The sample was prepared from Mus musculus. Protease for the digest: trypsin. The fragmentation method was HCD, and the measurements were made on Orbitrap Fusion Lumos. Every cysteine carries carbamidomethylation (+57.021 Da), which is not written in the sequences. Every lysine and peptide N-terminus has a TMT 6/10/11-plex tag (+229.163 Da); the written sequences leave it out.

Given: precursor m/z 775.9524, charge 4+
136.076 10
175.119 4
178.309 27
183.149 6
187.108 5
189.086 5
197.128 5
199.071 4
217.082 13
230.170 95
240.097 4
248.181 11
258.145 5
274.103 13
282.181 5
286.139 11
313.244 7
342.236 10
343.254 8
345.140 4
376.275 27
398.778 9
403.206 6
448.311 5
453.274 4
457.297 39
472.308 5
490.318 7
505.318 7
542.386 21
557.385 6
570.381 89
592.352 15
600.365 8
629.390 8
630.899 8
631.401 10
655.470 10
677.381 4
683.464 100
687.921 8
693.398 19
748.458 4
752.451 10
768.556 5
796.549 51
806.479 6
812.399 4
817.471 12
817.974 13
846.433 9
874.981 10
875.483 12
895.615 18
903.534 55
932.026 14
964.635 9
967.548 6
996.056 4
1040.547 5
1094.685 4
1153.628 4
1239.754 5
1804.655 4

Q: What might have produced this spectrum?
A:
1. LNIIIVSEGAIDMQNKPITSEK | 99%

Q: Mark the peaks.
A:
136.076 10 ?
175.119 4 ?
178.309 27 ?
183.149 6 ?
187.108 5 int. VS
189.086 5 int. TS
197.128 5 ?
199.071 4 int. SE-H2O
217.082 13 int. SE
230.170 95 whole tag
240.097 4 ?
248.181 11 ?
258.145 5 ?
274.103 13 int. SEG
282.181 5 ?
286.139 11 ?
313.244 7 ?
342.236 10 ?
343.254 8 b1
345.140 4 int. SEGA
376.275 27 y1
398.778 9 ?
403.206 6 ?
448.311 5 ?
453.274 4 ?
457.297 39 b2
472.308 5 int. NK
490.318 7 ?
505.318 7 y2
542.386 21 a3
557.385 6 ?
570.381 89 b3
592.352 15 y3
600.365 8 int. QNK
629.390 8 ?
630.899 8 y7 2+
631.401 10 y7 2+ isotope
655.470 10 a4
677.381 4 ?
683.464 100 b4
687.921 8 y8 2+
693.398 19 y4
748.458 4 ?
752.451 10 ?
768.556 5 a5
796.549 51 b5
806.479 6 y5
812.399 4 ?
817.471 12 y10 2+
817.974 13 y10 2+ isotope
846.433 9 ?
874.981 10 y11 2+
875.483 12 y11 2+ isotope
895.615 18 b6
903.534 55 y6
932.026 14 ?
964.635 9 b7-H2O
967.548 6 ?
996.056 4 ?
1040.547 5 ?
1094.685 4 ?
1153.628 4 ?
1239.754 5 b10
1804.655 4 ?

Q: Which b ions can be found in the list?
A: b1, b2, b3, b4, b5, b6 and b10.

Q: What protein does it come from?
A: ATP-dependent 6-phosphofructokinase, platelet type (Pfkp, Q9WUA3), residues 265 to 286.

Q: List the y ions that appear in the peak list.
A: y1, y2, y3, y4, y5, y6, y7, y8, y10 and y11.

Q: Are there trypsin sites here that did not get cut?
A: No missed sites.